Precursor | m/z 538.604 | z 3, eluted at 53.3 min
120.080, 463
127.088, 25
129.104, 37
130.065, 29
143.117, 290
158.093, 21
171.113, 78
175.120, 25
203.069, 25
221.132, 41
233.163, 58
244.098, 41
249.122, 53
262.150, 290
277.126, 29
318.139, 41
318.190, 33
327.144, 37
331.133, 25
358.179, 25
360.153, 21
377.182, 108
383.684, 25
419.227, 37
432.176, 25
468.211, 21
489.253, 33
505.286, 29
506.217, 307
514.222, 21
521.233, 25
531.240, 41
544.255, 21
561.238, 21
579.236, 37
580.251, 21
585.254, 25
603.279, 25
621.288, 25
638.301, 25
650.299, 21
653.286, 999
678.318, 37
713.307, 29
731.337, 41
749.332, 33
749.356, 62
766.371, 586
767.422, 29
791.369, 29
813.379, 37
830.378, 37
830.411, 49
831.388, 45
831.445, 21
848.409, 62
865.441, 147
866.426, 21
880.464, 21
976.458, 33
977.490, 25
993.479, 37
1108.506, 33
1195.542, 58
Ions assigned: y1 (175.120), y2 (262.150), y3 (377.182), y4 (506.217), y5 (653.286), y5²⁺ (327.144), y6 (766.371), y6²⁺ (383.684), y7 (865.441), y9 (1108.506), y10 (1195.542), b2 (171.113), b4 (419.227), b6 (621.288), b7 (749.356), b8 (848.409), y1-NH3 (158.093), y3-NH3 (360.153), y5-H2O²⁺ (318.139), y8-NH3 (976.458), b6-H2O (603.279), b7-H2O (731.337), b8-H2O (830.411), b8-NH3 (831.388), a2 (143.117), int FT (249.122), immonium F (120.080)
First choice: GLFTSDQVLFEDSR
Confidence: 99%
Modified residues: none | Molecular formula: C71H108N18O25 | Explained intensity: 79% | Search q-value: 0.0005 | Neutral mass: 1612.790 Da | Order not fixed by the main ion series: G1-L2, F3-T4

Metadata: The origin of the sample is Cannabis sativa. Sample conditions: material: hypocotyl; treatment: cadmium + silicon. Proteins were digested with trypsin. Acquisition: CID on TripleTOF 6600.